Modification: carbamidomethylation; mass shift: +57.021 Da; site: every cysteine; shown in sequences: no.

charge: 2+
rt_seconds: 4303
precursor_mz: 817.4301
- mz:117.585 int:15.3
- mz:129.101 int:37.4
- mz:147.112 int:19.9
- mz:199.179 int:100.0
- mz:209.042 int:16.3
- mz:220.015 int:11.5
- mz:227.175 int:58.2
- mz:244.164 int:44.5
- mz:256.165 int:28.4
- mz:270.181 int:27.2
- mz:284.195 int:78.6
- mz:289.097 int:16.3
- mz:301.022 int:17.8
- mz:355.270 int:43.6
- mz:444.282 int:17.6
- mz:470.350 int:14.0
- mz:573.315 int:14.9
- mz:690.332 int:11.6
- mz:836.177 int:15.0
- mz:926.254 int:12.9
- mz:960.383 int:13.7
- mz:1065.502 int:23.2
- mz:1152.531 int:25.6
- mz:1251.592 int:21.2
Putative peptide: LIGVVSGFCQESLPK [0.99]
Mods: only the fixed ones; Molecular formula: C73H120N18O22S; Precursor error: -5.4 ppm; Intensity explained: 75%; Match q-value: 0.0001; Source protein: ATP citrate lyase, alpha subunit (aclA, A0A0K2G940); Protein positions: 253-267; Neutral mass: 1632.846 Da; Order not fixed by the main ion series: G7-Q10, S12-L13
Peaks accounted for: a(2) 199.179, b(3) 284.195, b(2) 227.175, y(2) 244.164, y(1)-H2O 129.101, int. GVV 256.165, int. IGV 270.181, y(10) 1152.531, y(9) 1065.502, y(11) 1251.592, y(1) 147.112, y(4) 444.282, int. CQ 289.097, y(5) 573.315

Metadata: The sample material stems from Nitrospira moscoviensis. Experimental condition: run type: fraction series; strain: M-1; genome: NZ_CP011801.1; material: cells; medium: NOB mineral salts medium with nitrite; setting: membrane bioreactor, steady state; extract: soluble protein fraction, high pH reversed-phase fractionated; fraction: high pH fraction 7. Proteolytic enzyme: trypsin. Measurements were performed with Q Exactive as the instrument.